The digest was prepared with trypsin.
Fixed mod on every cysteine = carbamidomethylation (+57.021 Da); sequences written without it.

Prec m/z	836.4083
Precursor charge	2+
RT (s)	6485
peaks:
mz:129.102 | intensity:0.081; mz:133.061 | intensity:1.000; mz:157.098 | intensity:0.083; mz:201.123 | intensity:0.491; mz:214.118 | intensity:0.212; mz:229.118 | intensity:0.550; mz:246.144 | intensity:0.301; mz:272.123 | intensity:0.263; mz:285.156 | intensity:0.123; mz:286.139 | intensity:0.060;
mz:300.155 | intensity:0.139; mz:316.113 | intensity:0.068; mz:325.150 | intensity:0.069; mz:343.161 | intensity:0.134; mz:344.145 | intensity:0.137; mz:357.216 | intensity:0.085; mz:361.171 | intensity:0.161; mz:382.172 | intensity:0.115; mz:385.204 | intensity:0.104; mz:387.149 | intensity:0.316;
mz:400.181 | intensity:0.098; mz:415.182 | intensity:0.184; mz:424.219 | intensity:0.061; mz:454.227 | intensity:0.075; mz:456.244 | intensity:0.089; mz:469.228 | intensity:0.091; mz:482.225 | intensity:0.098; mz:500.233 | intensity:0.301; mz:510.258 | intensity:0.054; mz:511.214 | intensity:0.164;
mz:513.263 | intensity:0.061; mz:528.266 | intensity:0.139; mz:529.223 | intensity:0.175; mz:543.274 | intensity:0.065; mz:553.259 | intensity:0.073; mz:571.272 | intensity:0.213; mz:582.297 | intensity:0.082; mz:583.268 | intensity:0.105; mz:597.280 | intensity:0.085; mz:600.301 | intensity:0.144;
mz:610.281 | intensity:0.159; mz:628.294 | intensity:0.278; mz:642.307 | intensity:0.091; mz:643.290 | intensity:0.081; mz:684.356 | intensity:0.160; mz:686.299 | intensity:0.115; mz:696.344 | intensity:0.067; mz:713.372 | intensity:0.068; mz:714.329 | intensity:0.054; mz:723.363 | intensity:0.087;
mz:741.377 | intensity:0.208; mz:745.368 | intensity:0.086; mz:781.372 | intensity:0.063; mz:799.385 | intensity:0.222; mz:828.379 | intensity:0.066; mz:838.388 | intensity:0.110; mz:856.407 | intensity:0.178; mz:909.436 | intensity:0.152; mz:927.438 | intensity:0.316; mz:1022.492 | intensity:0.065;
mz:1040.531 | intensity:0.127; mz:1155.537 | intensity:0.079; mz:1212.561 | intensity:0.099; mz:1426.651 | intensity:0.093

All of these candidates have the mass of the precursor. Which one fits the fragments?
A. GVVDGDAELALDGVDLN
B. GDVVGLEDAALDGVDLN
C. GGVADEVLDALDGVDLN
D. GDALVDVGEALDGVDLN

C (GGVADEVLDALDGVDLN).

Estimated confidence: 99%
Assigned peaks: 133.061 = y1+; 229.118 = y2-NH3+; 387.149 = DGVD internal; 927.438 = b10+; 500.233 = y5-NH3+; 246.144 = y2+; 628.294 = b7+; 272.123 = DGV internal; 799.385 = y8-NH3+; 214.118 = b3+; 741.377 = b8+; 415.182 = VADE internal; 856.407 = b9+; 529.223 = b6+; 511.214 = b6-H2O+; 361.171 = y3+; 610.281 = b7-H2O+; 909.436 = b10-H2O+; 600.301 = a7+; 300.155 = LDA internal; 344.145 = y3-NH3+; 343.161 = y3-H2O+; 1040.531 = b11+; 285.156 = b4+; 382.172 = b5-H2O+; 838.388 = b9-H2O+; 385.204 = LDGV internal; 1212.561 = b13+; 400.181 = b5+; 1426.651 = b15+; 723.363 = b8-H2O+; 745.368 = y7+; 157.098 = GV internal; 129.102 = GV-CO internal; 1155.537 = b12+; 316.113 = ADE internal; 286.139 = VAD internal